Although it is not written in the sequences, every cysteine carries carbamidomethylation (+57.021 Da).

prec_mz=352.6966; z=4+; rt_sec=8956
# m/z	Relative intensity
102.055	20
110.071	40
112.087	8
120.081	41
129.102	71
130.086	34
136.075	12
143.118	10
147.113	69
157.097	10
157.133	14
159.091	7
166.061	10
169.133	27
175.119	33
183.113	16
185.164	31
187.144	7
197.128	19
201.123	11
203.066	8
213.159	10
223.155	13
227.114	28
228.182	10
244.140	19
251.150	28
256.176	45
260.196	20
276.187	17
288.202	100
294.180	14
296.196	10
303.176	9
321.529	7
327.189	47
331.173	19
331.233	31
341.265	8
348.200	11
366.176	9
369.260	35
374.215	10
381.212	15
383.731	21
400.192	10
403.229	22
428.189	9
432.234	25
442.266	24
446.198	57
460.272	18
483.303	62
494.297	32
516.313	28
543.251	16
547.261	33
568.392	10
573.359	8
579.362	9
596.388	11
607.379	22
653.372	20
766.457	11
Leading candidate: SRSDPVLHIDLR
How sure: 99%
Precursor mass error: -4.1 ppm
Matched intensity: 34%
Cleavages seen: 10 of 11
From protein: Phosphopantothenoylcysteine decarboxylase (PPCDC, Q96CD2)
Measured neutral mass: 1406.757 Da
Residues the ladder does not order: S1-R2
Fragment assignments: 110.071 is imm H | 112.087 is imm R-NH3 | 175.119 is y1 | 227.114 is b2-NH3 | 244.140 is b2 | 288.202 is y2 | 303.176 is a3 | 321.529 is y8(3+) | 327.189 is y5(2+) | 331.173 is b3 | 366.176 is int HID | 383.731 is y6(2+) | 403.229 is y3 | 428.189 is b4-H2O | 446.198 is b4 | 516.313 is y4 | 543.251 is b5 | 653.372 is y5 | 766.457 is y6

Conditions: Sample from Homo sapiens. Recorded for this sample: material: cell line; strain: TYKNUCP. Digestion of the proteins employed trypsin. Ion dissociation was performed by HCD.